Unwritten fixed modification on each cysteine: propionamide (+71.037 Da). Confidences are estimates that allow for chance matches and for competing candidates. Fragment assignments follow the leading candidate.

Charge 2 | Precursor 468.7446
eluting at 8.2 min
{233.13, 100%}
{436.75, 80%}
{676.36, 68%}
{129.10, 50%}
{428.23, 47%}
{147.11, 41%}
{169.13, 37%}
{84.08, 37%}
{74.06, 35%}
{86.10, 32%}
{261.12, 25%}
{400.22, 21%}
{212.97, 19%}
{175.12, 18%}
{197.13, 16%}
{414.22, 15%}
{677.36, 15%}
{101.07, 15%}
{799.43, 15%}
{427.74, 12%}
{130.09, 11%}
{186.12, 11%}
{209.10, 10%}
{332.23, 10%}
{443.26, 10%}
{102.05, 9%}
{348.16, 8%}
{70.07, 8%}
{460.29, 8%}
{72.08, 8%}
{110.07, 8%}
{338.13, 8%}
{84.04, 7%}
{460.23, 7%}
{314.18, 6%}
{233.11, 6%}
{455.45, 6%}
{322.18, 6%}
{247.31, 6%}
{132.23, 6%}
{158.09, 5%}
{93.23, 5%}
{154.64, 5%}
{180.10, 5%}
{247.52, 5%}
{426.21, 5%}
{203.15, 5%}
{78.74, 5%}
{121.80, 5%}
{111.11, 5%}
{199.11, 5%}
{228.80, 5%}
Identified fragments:
84.04,E-18 immonium
84.08,K-17 immonium
86.10,L/I immonium
101.07,Q immonium
102.05,E immonium
129.10,y1-18
130.09,y1-17
147.11,y1
197.13,b2-64
233.13,a2
261.12,b2
314.18,int. QGK
332.23,y3
348.16,b3
436.75,precursor-64^2
443.26,y4-17
460.23,precursor-17^2
460.29,y4
676.36,y6
Sequence: M(ox)LSEQGKK (confidence 0.98)
Chemical formula: C38H69N11O14S | Calculated monoisotopic mass: 935.4746 Da | Matched intensity: 59% | Backbone bonds with an ion: 5 of 7 | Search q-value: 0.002 | Protein match: NAD(P) transhydrogenase, mitochondrial (NNT, P11024) | Observed mass: 935.475 Da | Residues the ladder does not order: M1-L2, G6-K7

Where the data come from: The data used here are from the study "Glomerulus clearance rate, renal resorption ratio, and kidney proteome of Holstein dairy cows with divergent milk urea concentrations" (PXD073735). Taxonomy: Bos taurus. The protease here was trypsin. Spectra from Q Exactive HF.